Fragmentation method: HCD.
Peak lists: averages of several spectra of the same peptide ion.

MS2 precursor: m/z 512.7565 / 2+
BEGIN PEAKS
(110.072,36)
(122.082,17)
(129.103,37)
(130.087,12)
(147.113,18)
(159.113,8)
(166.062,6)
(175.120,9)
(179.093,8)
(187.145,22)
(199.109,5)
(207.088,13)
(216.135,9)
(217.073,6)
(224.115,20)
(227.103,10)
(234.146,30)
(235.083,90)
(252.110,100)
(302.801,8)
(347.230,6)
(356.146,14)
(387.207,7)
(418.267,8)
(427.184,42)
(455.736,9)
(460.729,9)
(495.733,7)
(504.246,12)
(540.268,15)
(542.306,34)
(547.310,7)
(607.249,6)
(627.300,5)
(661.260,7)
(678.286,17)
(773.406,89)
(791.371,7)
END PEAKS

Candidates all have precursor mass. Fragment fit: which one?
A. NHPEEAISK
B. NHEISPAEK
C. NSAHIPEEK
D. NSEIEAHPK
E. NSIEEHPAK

NHPEEAISK, option A.

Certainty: 99%
Explained peaks:
| m/z | ion |
|---|---|
| 147.113 | y1 +K |
| 234.146 | y2 +S |
| 347.230 | y3 +I |
| 418.267 | y4 +A |
| 547.310 | y5 +E |
| 773.406 | y7 +PE |
| 387.207 | y7(2+) |
| 455.736 | y8(2+) +H |
| 252.110 | b2 +NH |
| 607.249 | b5 +PEE |
| 678.286 | b6 +A |
| 791.371 | b7 +I |
| 129.103 | y1-H2O |
| 130.087 | y1-NH3 |
| 216.135 | y2-H2O |
| 235.083 | b2-NH3 |
| 661.260 | b6-NH3 |
| 224.115 | a2 |
| 504.246 | precursor-NH3(2+) |
| 199.109 | int PE-CO |
| 227.103 | int PE |
| 356.146 | int PEE |
| 427.184 | int PEEA |
| 540.268 | int PEEAI |
| 627.300 | int PEEAIS |
| 110.072 | immonium H |